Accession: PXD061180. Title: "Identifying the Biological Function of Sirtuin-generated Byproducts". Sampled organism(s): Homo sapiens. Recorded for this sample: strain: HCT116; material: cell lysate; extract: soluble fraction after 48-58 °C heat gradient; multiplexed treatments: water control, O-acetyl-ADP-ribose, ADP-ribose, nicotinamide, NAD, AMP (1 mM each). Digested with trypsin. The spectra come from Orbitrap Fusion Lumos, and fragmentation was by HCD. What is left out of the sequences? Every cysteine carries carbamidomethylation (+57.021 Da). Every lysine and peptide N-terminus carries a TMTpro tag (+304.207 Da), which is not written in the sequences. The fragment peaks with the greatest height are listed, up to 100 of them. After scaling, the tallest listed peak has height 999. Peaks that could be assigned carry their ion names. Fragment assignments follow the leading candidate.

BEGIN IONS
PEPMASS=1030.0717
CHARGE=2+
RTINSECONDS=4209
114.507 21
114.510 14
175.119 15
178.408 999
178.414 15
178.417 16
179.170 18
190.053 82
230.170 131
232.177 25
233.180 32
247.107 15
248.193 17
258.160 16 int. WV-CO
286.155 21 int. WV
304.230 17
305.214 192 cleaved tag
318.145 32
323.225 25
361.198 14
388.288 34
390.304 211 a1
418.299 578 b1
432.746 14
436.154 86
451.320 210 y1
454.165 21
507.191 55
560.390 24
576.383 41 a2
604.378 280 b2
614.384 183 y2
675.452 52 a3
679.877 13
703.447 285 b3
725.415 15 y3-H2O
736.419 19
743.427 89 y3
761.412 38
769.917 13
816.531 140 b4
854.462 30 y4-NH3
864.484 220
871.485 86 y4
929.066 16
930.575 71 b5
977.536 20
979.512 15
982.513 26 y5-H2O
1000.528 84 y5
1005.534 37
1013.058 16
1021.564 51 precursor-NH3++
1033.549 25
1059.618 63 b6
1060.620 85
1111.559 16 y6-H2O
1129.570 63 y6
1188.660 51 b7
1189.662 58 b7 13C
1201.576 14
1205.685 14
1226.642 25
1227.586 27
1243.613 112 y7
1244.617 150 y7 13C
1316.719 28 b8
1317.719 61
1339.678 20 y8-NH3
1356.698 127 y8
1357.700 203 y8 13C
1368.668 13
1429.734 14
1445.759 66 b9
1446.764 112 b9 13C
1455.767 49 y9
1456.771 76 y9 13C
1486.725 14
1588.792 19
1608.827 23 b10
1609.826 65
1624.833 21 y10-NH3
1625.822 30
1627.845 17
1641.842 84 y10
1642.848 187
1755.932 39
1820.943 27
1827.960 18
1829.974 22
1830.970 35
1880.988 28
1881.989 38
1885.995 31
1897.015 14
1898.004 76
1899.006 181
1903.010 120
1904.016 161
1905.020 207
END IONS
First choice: IWVLNEEQEYK 0.99
PTMs: only the fixed ones | Monoisotopic mass: 2058.1283 Da | Bonds covered: 10 of 10 | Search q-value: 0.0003 | Measured neutral mass: 2058.129 Da | Cleavage: one end was not made by the enzyme